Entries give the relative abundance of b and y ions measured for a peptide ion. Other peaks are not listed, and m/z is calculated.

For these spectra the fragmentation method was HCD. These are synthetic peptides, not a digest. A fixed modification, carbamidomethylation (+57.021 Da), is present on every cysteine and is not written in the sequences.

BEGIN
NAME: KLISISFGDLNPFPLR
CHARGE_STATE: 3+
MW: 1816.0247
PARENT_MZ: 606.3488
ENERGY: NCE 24
Ion m/z | relative abundance (%) | ion
242.19 | 2 | b2
315.19 | 43 | y5++
355.27 | 9 | b3
372.21 | 10 | y6++
385.26 | 20 | y3
442.30 | 1 | b4
481.27 | 6 | b9++
532.32 | 9 | y4
537.81 | 4 | b10++
555.39 | 14 | b5
588.31 | 1 | y10++
594.83 | 5 | b11++
629.38 | 100 | y5
631.83 | 1 | y11++
642.42 | 5 | b6
743.42 | 20 | y6
789.49 | 4 | b7
846.51 | 3 | b8
856.50 | 1 | y7
961.54 | 41 | b9
1028.55 | 1 | y9
1074.62 | 19 | b10
1188.66 | 13 | b11
END

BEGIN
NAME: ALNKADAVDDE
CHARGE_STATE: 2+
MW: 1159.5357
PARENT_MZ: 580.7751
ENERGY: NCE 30
Ion m/z | relative abundance (%) | ion
148.06 | 100 | y1
185.13 | 29 | b2
263.09 | 68 | y2
299.17 | 7 | b3
378.11 | 19 | y3
449.74 | 4 | b9++
498.30 | 13 | b5
613.33 | 22 | b6
684.37 | 45 | b7
783.44 | 31 | b8
898.46 | 20 | b9
976.42 | 25 | y9
1013.49 | 25 | b10
END

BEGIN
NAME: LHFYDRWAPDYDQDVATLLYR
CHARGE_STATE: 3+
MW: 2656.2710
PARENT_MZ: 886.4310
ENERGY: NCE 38
Ion m/z | relative abundance (%) | ion
175.12 | 46 | y1
251.15 | 100 | b2
338.18 | 9 | y2
398.22 | 18 | b3
451.27 | 10 | y3
564.35 | 6 | y4
665.40 | 10 | y5
736.44 | 37 | y6
832.41 | 13 | b6
835.50 | 46 | y7
950.53 | 21 | y8
991.49 | 7 | y16++
1078.59 | 19 | y9
1089.53 | 9 | b8
1130.54 | 10 | y18++
1193.62 | 10 | y10
1204.07 | 11 | y19++
1301.61 | 6 | b10
1356.68 | 14 | y11
1471.71 | 7 | y12
1568.76 | 9 | y13
END

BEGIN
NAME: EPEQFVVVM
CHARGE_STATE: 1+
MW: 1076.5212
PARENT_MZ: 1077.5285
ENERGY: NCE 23
Ion m/z | relative abundance (%) | ion
249.13 | 1 | y2
484.20 | 7 | b4
631.27 | 19 | b5
722.39 | 2 | y6
730.34 | 67 | b6
829.41 | 100 | b7
928.48 | 91 | b8
END

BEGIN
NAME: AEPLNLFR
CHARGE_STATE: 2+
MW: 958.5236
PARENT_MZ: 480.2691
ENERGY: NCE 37
Ion m/z | relative abundance (%) | ion
175.12 | 19 | y1
201.09 | 20 | b2
298.14 | 1 | b3
322.19 | 10 | y2
380.23 | 29 | y6++
435.27 | 12 | y3
549.31 | 91 | y4
662.40 | 65 | y5
759.45 | 100 | y6
END

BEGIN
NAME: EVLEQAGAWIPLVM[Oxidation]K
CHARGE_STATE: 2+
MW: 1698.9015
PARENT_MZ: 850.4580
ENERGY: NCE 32
Ion m/z | relative abundance (%) | ion
147.11 | 2 | y1
229.12 | 25 | b2
294.15 | 21 | y2
342.20 | 10 | b3
393.22 | 11 | y3
471.24 | 5 | b4
506.30 | 3 | y4
599.30 | 3 | b5
603.35 | 100 | y5
670.34 | 4 | b6
716.44 | 13 | y6
727.36 | 2 | b7
798.40 | 5 | b8
902.52 | 11 | y7
973.55 | 4 | y8
984.48 | 5 | b9
1030.58 | 19 | y9
1097.56 | 2 | b10
1101.61 | 12 | y10
1229.67 | 5 | y11
1358.71 | 3 | y12
1471.80 | 1 | y13
END

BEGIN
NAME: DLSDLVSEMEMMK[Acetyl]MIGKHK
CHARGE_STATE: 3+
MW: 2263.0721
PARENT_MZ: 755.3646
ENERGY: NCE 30
Ion m/z | relative abundance (%) | ion
147.11 | 7 | y1
229.12 | 70 | b2
284.17 | 21 | y2
316.15 | 41 | b3
412.27 | 5 | y3
431.18 | 26 | b4
469.29 | 30 | y4
544.26 | 18 | b5
582.37 | 10 | y5
637.82 | 2 | y10++
643.33 | 5 | b6
703.34 | 14 | y11++
713.41 | 18 | y6
767.87 | 12 | y12++
811.38 | 93 | y13++
860.92 | 65 | y14++
883.52 | 13 | y7
917.46 | 23 | y15++
974.97 | 30 | y16++
1014.56 | 15 | y8
1018.49 | 100 | y17++
1145.60 | 14 | y9
1274.64 | 10 | y10
1405.68 | 6 | y11
1621.76 | 10 | y13
END

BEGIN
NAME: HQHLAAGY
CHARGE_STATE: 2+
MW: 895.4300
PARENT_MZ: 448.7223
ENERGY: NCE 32
Ion m/z | relative abundance (%) | ion
182.08 | 94 | y1
239.10 | 74 | y2
258.64 | 92 | b4++
266.12 | 35 | b2
294.16 | 96 | b5++
310.14 | 9 | y3
329.67 | 24 | b6++
358.19 | 12 | b7++
381.18 | 2 | y4
403.18 | 100 | b3
516.27 | 25 | b4
587.30 | 28 | b5
658.34 | 10 | b6
715.36 | 10 | b7
END

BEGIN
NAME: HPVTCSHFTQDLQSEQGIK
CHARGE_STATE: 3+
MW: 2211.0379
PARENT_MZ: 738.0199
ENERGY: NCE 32
Ion m/z | relative abundance (%) | ion
147.11 | 48 | y1
235.12 | 100 | b2
260.20 | 13 | y2
317.22 | 39 | y3
334.19 | 8 | b3
341.65 | 6 | b6++
410.18 | 61 | b7++
445.28 | 33 | y4
483.72 | 15 | b8++
534.24 | 12 | b9++
574.32 | 17 | y5
595.27 | 5 | b5
655.78 | 42 | b11++
661.35 | 59 | y6
682.30 | 44 | b6
712.32 | 16 | b12++
765.88 | 5 | y13++
776.35 | 9 | b13++
789.41 | 33 | y7
809.40 | 7 | y14++
819.36 | 17 | b7
819.87 | 4 | b14++
889.41 | 7 | y15++
902.49 | 42 | y8
939.94 | 29 | y16++
948.42 | 8 | b16++
966.43 | 7 | b8
989.47 | 16 | y17++
1017.52 | 40 | y9
1038.00 | 41 | y18++
1145.58 | 27 | y10
1246.63 | 47 | y11
1393.70 | 22 | y12
1530.75 | 5 | y13
1617.79 | 5 | y14
END